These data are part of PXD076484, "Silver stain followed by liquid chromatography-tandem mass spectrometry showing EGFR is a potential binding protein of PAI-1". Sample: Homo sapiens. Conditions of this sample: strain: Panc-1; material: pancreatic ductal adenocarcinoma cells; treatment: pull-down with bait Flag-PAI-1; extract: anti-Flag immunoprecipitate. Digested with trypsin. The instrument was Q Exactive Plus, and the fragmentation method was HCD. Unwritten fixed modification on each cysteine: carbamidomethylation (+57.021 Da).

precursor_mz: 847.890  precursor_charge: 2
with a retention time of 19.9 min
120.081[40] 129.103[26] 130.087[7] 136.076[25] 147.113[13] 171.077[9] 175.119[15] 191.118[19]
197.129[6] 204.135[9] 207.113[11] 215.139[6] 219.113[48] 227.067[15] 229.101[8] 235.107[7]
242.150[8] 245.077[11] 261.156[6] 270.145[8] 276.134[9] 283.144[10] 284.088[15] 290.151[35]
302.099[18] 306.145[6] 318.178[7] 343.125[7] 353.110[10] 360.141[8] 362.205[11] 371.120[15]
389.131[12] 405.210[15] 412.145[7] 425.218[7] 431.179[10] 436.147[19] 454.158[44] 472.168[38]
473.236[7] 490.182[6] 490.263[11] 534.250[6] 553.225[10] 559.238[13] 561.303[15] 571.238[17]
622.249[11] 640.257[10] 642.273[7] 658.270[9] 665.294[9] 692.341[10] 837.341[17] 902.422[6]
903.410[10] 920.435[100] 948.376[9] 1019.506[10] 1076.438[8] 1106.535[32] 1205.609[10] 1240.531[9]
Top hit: (+42.01)-SDGSTVSVPMMAQTNK
Estimated confidence: highly likely
Modified residues: acetylation on the N-terminus | Formula: C68H115N19O27S2 | Intensity explained: 50% | Bond coverage: 13 of 15 | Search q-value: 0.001 | Organism: Homo sapiens
Peak labels:
120.081[40][none] 129.103[26][y1-H2O] 130.087[7][y1-NH3] 136.076[25][none] 147.113[13][y1] 171.077[9][none] 175.119[15][none] 191.118[19][none]
197.129[6][VP internal] 204.135[9][none] 207.113[11][none] 215.139[6][none] 219.113[48][none] 227.067[15][b2-H2O] 229.101[8][PM internal] 235.107[7][none]
242.150[8][none] 245.077[11][b2] 261.156[6][y2] 270.145[8][none] 276.134[9][none] 283.144[10][none] 284.088[15][b3-H2O] 290.151[35][none]
302.099[18][b3] 306.145[6][none] 318.178[7][none] 343.125[7][none] 353.110[10][none] 360.141[8][PMM internal] 362.205[11][y3] 371.120[15][b4-H2O]
389.131[12][b4] 405.210[15][none] 412.145[7][none] 425.218[7][none] 431.179[10][PMMA internal] 436.147[19][none] 454.158[44][none] 472.168[38][b5-H2O]
473.236[7][y4-NH3] 490.182[6][b5] 490.263[11][y4] 534.250[6][none] 553.225[10][none] 559.238[13][PMMAQ internal] 561.303[15][y5] 571.238[17][b6-H2O]
622.249[11][none] 640.257[10][none] 642.273[7][none] 658.270[9][b7-H2O] 665.294[9][none] 692.341[10][y6] 837.341[17][none] 902.422[6][y8-H2O]
903.410[10][y8-NH3] 920.435[100][y8] 948.376[9][none] 1019.506[10][y9] 1076.438[8][none] 1106.535[32][y10] 1205.609[10][y11] 1240.531[9][none]